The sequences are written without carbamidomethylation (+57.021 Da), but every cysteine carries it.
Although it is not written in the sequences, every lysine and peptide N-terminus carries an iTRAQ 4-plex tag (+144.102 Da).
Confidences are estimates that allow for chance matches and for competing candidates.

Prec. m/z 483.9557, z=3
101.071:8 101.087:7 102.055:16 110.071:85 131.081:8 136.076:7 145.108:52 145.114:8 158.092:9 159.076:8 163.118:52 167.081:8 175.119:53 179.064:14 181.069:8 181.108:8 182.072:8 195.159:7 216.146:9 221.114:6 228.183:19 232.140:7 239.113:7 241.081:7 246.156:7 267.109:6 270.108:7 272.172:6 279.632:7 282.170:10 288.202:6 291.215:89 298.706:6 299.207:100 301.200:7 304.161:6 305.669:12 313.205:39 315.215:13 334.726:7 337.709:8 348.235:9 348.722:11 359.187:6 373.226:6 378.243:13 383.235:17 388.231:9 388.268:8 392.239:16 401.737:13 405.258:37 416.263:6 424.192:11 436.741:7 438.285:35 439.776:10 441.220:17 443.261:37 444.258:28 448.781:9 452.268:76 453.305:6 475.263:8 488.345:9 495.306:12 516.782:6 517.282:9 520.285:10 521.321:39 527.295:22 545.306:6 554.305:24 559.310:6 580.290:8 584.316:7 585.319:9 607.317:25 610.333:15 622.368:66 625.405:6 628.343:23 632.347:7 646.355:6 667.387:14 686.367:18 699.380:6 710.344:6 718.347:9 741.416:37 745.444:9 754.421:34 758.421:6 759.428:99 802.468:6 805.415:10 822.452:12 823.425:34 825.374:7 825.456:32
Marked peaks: 102.055 (imm E) | 110.071 (imm H) | 145.108 (tag ion) | 158.092 (y1-NH3) | 175.119 (y1) | 221.114 (y3++) | 304.161 (y2) | 313.205 (b3++) | 348.722 (b4++) | 383.235 (b5-H2O++) | 392.239 (b5++) | 424.192 (y3-NH3) | 439.776 (b6-H2O++) | 441.220 (y3) | 448.781 (b6++) | 488.345 (b2) | 517.282 (y9++) | 554.305 (y4) | 625.405 (b3) | 667.387 (y5) | 754.421 (y6) | 825.456 (y7)
Likeliest peptide: KAHASLLHER
Match probability: 99%
PTMs: only the fixed ones
Molecular formula: C58[13C]6H108N20[15N]2O16
Precursor mass error: -0.2 ppm
Precursor neutral mass: 1448.845 Da

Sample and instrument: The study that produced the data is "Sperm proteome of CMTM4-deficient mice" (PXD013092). The material is from Mus musculus. Sample details: material: sperm; itraq mix: Cmtm4 knockout and wild type. Protease used: trypsin. Spectra from Q Exactive.